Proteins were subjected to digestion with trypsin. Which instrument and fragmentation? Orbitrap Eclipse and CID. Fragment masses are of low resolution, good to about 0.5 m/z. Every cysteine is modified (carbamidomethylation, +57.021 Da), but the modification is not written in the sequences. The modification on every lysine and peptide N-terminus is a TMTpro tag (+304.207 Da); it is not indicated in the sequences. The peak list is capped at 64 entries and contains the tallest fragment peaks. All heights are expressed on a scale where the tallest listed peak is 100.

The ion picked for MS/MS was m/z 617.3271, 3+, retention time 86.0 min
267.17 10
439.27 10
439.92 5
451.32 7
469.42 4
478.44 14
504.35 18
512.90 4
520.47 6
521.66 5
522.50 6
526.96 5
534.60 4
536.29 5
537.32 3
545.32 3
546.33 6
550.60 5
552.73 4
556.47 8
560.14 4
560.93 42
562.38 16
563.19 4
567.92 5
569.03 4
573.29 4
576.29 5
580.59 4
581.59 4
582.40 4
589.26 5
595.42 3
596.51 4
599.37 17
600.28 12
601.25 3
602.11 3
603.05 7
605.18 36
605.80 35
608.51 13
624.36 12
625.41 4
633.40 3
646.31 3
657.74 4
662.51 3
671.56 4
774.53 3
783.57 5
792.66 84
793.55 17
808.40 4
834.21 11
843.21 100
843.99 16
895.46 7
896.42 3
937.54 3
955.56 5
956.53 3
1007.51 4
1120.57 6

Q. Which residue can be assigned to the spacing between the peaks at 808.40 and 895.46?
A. Measured gap 87.06 versus residue mass 87.03: a match to serine (S).

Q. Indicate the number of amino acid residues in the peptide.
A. The peptide is 14 residues long.

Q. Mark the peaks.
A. 267.17 is y2, 478.44 is y8^2+, 546.33 is b8^2+, 556.47 is y10-H2O^2+, 605.18 is y11-H2O^2+, 624.36 is b3, 625.41 is b3 isotope, 646.31 is y5, 792.66 is b12^2+, 808.40 is b5, 834.21 is b13-H2O^2+, 843.21 is b13^2+, 895.46 is b6, 896.42 is b6 isotope, 955.56 is y8, 956.53 is y8 isotope

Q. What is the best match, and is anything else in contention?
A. GFDPSSPVLHELTF - almost certain

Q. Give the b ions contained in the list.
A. b3, b5, b6, b8, b12 and b13.